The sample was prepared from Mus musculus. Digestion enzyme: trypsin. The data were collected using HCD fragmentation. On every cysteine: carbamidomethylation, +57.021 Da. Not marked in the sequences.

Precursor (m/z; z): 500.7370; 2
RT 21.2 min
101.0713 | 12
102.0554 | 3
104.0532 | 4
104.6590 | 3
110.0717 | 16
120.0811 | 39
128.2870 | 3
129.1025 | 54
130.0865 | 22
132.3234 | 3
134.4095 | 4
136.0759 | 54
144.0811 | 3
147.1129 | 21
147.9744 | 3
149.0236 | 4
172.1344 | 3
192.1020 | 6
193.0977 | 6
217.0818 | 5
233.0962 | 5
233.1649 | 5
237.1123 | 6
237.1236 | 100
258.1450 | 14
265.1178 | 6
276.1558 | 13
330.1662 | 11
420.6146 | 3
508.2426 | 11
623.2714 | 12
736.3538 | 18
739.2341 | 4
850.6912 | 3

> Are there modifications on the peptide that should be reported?
Modifications to report: none.

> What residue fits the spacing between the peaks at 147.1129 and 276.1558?
The gap equals 129.0429 and corresponds to glutamate (E), which has a residue mass of 129.0426.

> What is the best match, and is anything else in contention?
- TYIDTMEK - very high

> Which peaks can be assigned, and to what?
immonium E: 102.06
immonium M: 104.05
y1-18: 129.10
y1-17: 130.09
immonium Y: 136.08
y1: 147.11
internal DT: 217.08
internal TM: 233.10
a2: 237.12
y2-18: 258.15
b2: 265.12
y2: 276.16
internal IDT: 330.17
y4: 508.24
y5: 623.27
y6: 736.35